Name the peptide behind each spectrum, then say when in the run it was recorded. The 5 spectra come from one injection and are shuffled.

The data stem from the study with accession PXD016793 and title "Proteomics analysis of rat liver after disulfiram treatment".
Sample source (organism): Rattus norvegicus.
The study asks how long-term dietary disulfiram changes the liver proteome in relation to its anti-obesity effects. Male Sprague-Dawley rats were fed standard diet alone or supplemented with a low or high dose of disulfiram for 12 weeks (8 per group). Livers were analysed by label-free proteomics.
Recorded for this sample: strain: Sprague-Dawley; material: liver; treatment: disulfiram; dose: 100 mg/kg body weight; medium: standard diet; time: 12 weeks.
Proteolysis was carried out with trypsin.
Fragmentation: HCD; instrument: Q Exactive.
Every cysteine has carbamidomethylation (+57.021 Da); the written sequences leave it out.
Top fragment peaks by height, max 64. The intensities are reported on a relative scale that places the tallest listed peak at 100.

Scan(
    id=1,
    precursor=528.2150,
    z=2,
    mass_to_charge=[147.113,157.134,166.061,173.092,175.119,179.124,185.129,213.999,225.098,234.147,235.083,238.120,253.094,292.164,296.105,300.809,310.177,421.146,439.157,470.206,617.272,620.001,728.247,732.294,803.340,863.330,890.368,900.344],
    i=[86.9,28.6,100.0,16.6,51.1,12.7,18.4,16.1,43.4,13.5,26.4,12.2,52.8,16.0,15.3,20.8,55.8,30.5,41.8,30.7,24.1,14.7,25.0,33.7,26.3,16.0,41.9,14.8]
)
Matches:
  (+27.99)-HSADFCYK - fairly high
Peak identities: 166.061 -> b1; 147.113 -> y1; 310.177 -> y2; 253.094 -> b2; 225.098 -> a2; 890.368 -> y7; 439.157 -> b4; 732.294 -> y5; 470.206 -> y3; 421.146 -> b4-H2O; 235.083 -> b2-H2O; 803.340 -> y6; 728.247 -> b6-H2O; 617.272 -> y4; 292.164 -> y2-H2O
RT (min): 48.5

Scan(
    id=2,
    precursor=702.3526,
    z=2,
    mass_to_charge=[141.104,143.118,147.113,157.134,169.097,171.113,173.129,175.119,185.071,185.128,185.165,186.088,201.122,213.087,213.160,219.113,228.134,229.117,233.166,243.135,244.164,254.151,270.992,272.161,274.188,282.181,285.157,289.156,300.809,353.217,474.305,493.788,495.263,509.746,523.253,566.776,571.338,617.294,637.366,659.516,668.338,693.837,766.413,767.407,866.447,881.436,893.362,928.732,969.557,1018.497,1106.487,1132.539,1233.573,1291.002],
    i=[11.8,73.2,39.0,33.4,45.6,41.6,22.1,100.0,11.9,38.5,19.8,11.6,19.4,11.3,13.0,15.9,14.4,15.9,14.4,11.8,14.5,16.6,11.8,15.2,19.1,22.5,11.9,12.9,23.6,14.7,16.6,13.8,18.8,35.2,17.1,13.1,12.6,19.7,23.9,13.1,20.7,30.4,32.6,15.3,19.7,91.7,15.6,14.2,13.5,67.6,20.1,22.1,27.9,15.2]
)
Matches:
  GITNHDEYSLVR - high
Peak identities: 175.119 -> y1; 881.436 -> y7; 143.118 -> a2; 1018.497 -> y8; 171.113 -> b2; 509.746 -> y8++; 766.413 -> y6; 693.837 -> precursor-NH3++; 1233.573 -> y10; 637.366 -> y5; 173.129 -> internal SL-CO; 1132.539 -> y9; 185.165 -> internal LV-CO; 617.294 -> y10++; 201.122 -> internal SL; 274.188 -> y2; 495.263 -> a5; 523.253 -> b5; 254.151 -> b3-H2O; 474.305 -> y4; 272.161 -> b3; 244.164 -> a3; 566.776 -> y9++; 213.160 -> internal LV
RT (min): 77.2

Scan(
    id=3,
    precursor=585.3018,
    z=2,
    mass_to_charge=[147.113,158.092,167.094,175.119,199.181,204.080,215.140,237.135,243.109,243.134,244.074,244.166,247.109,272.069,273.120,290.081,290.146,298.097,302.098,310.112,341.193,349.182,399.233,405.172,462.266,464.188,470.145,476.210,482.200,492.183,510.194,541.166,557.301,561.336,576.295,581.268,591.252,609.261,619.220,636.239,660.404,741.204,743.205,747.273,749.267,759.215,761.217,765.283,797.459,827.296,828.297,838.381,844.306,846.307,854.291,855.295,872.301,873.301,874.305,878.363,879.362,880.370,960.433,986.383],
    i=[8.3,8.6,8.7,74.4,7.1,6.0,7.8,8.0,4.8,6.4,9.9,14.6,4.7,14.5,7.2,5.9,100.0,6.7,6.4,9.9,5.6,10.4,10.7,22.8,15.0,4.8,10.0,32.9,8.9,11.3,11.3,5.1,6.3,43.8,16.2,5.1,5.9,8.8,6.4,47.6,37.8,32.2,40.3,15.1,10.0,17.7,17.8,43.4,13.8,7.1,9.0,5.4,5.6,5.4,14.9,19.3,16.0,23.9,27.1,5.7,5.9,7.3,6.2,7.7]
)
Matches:
  EDGAHVVISSR - high
Peak identities: 175.119 -> y1; 561.336 -> y5; 660.404 -> y6; 576.295 -> precursor-H2O++; 462.266 -> y4; 797.459 -> y7; 492.183 -> b5-H2O; 510.194 -> b5; 399.233 -> y7++; 349.182 -> y3; 482.200 -> a5; 609.261 -> b6; 158.092 -> y1-NH3; 302.098 -> b3; 591.252 -> b6-H2O; 581.268 -> a6
RT (min): 55.1

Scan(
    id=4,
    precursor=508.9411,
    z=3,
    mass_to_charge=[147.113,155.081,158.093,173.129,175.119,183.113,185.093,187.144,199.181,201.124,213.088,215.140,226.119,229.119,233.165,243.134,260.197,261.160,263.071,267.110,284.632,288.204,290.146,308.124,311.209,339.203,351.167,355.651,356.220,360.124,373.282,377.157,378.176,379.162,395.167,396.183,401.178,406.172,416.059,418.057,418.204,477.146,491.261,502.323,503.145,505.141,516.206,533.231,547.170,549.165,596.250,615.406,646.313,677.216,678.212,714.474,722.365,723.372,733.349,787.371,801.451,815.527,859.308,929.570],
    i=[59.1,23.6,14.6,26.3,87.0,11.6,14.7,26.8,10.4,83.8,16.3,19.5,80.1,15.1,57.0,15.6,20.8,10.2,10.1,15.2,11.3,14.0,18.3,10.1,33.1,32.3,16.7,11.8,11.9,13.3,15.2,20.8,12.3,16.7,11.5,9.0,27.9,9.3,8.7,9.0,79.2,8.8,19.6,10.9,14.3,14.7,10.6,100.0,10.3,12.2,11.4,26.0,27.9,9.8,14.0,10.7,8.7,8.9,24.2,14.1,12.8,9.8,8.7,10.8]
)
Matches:
  PDM(+15.99)VHNTVLELIK - high
Peak identities: 147.113 -> y1; 187.144 -> y3++; 615.406 -> y5; 260.197 -> y2; 213.088 -> b2; 373.282 -> y3; 185.093 -> a2; 360.124 -> b3; 355.651 -> b6++; 596.250 -> b5; 502.323 -> y4; 929.570 -> y8; 714.474 -> y6; 815.527 -> y7; 406.172 -> b7++
RT (min): 100.8

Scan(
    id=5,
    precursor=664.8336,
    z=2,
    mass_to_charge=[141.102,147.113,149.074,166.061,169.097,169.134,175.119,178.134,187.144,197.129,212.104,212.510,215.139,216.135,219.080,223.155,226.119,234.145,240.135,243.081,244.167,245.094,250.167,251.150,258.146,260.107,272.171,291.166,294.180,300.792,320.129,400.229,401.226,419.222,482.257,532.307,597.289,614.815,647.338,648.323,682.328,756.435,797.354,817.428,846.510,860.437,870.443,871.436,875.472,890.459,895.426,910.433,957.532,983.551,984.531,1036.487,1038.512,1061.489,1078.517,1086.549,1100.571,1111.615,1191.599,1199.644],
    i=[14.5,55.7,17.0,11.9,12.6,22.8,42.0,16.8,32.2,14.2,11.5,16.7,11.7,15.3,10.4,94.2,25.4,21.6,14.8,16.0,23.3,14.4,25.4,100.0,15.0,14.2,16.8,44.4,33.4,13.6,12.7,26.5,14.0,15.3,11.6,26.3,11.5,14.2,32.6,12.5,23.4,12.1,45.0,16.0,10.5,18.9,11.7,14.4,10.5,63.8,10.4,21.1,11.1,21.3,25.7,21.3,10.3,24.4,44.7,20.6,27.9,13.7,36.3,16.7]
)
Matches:
  HLW(+31.99)NVDLQGSK - fairly high
Peak identities: 251.150 -> b2; 223.155 -> a2; 147.113 -> y1; 797.354 -> b6; 1078.517 -> y9; 291.166 -> y3; 1191.599 -> y10; 647.338 -> y6; 532.307 -> y5; 1061.489 -> y9-NH3; 682.328 -> b5; 234.145 -> y2; 910.433 -> b7; 860.437 -> y8; 419.222 -> y4; 216.135 -> y2-H2O; 258.146 -> y5-NH3++; 1038.512 -> b8
RT (min): 70.8